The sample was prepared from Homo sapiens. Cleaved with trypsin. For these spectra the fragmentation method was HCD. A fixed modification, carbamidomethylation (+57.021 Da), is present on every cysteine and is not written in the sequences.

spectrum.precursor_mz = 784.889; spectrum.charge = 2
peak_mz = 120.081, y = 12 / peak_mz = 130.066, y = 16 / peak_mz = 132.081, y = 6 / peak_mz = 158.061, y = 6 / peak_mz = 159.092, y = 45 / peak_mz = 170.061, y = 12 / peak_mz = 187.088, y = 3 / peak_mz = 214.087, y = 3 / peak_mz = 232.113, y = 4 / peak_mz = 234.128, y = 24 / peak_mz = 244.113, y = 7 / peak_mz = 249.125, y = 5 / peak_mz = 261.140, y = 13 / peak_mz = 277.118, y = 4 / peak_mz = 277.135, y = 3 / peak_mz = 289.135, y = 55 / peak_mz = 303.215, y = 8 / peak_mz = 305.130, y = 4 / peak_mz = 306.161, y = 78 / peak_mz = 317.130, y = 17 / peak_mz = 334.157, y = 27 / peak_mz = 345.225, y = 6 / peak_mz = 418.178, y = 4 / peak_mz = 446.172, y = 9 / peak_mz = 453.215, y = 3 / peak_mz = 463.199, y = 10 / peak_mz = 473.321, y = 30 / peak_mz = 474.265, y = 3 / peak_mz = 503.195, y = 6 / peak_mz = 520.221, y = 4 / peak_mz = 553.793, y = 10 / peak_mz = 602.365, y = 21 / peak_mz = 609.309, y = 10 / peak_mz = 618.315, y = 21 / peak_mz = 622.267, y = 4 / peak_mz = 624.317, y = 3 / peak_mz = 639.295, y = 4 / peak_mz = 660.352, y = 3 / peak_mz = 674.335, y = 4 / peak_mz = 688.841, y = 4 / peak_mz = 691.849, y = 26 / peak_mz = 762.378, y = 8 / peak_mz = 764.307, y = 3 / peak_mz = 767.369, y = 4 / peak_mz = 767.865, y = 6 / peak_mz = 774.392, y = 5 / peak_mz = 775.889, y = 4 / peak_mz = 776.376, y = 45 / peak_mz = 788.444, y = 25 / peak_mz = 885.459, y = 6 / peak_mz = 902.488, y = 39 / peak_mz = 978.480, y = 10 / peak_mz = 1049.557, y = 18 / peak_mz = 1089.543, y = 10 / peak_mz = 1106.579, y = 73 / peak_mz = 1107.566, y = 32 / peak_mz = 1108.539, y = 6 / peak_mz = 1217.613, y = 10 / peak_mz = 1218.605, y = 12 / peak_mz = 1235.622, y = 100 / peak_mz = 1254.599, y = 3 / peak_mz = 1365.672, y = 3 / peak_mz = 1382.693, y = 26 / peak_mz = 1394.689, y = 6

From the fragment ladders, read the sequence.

The precursor at m/z 784.889, charge 2+, has a neutral mass of 1567.763 Da.

y series, C-terminal residue first, counted from water plus a proton (19.018):
y2 303.215: +284.197 = perhaps K + R (order unknown)
y4 473.321: +170.106 = perhaps A + V, or G + L/I (order unknown)
y5 602.365: +129.044 = E
y6 788.444: +186.079 = W
y7 902.488: +114.044 = N
y8 1049.557: +147.069 = F
y9 1106.579: +57.022 = G
y10 1235.622: +129.043 = E
y11 1382.693: +147.071 = F
Last y ion to MH+: 186.08 = W

For the b series, read from the N-terminus and start from a proton (1.007):
b2 334.157: +333.150 = perhaps F + W (order unknown)
b3 463.199: +129.042 = E
b4 520.221: +57.022 = G

These steps get as far as WFEGFNWE[170.106][284.197], leaving the gaps open.

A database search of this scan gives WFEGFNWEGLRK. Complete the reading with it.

- GL: calculated 170.106, observed 170.106
- RK: calculated 284.196, observed 284.197
Calculated mass 1567.757 Da; observed 1567.763 Da.

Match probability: 0.99
Annotated peaks: {"imm. F": 120.081, "imm. W": 159.092, "int FE-CO": 249.125, "int FE": 277.118, "y2+": 303.215, "a2+": 306.161, "b2+": 334.157, "b3+": 463.199, "y4+": 473.321, "b4+": 520.221, "y9++": 553.793, "y5+": 602.365, "y10-H2O++": 609.309, "y10++": 618.315, "y11++": 691.849, "b6-NH3+": 764.307, "parent-H2O++": 775.889, "parent-NH3++": 776.376, "y6+": 788.444, "y7-NH3+": 885.459, "y7+": 902.488, "y8+": 1049.557, "y9-NH3+": 1089.543, "y9+": 1106.579, "y10-H2O+": 1217.613, "y10-NH3+": 1218.605, "y10+": 1235.622, "y11-NH3+": 1365.672, "y11+": 1382.693}